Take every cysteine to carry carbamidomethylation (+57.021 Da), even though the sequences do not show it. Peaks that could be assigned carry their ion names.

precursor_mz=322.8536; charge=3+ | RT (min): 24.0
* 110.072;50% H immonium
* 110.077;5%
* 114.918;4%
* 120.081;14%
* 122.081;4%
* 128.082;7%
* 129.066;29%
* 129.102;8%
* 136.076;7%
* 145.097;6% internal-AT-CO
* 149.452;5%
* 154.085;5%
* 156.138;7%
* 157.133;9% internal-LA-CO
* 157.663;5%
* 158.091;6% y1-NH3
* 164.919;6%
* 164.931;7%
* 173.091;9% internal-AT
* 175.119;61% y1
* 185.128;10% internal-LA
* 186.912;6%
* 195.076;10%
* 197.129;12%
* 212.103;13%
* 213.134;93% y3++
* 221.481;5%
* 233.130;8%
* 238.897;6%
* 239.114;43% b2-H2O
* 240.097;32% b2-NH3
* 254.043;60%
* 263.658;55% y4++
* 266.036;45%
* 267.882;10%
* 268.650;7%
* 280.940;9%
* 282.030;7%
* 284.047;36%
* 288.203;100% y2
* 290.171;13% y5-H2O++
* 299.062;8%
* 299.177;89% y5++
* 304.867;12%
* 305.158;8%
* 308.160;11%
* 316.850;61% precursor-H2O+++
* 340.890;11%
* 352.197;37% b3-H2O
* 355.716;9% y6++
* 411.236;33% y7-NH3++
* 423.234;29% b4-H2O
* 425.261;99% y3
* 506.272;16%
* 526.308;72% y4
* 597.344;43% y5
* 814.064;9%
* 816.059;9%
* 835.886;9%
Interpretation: QQLATHLR, 99%
Mods: none
Chemical formula: C41H71N15O12
Matched intensity: 69%
Backbone bonds with an ion: 6 of 7
Species: Homo sapiens
Precursor neutral mass: 965.539 Da

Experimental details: Sampled organism(s): Homo sapiens. Proteolytic enzyme: trypsin. Fragmentation method: HCD.